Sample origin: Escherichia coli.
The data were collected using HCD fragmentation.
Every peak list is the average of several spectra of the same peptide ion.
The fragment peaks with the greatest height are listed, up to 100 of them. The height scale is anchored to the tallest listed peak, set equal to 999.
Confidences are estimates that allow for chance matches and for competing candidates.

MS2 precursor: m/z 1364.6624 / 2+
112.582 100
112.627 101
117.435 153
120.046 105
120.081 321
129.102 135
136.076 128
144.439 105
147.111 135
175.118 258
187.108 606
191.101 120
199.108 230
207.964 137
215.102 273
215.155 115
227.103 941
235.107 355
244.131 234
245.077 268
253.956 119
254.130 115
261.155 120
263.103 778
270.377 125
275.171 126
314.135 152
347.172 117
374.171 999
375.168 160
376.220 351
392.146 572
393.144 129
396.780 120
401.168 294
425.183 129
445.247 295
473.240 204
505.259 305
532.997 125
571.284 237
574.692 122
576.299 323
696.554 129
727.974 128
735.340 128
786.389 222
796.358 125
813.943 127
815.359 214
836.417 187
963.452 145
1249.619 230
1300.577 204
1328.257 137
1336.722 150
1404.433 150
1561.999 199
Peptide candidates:
1) FDEIPEFVQFAGVLADC(cam)TLAETGAK (90%)
Modifications: carbamidomethylation on C17; Calculated monoisotopic mass: 2727.3102 Da; Share of listed intensity explained: 39%; Bond coverage: 8 of 24; Source protein: ABC transporter ATP-binding protein ModF (modF, P31060); Protein's organism: Escherichia coli
Ions assigned: {"120.08": "Imm-F", "129.10": "y1-H2O", "147.11": "y1", "235.11": "a2", "263.10": "b2", "275.17": "y3", "347.17": "int. QFA", "374.17": "int. PEF", "375.17": "int. C(cam)TL", "376.22": "y4", "392.15": "b3", "393.14": "b3 isotope", "473.24": "int. PEFV", "505.26": "y5", "576.30": "y6", "1249.62": "y12"}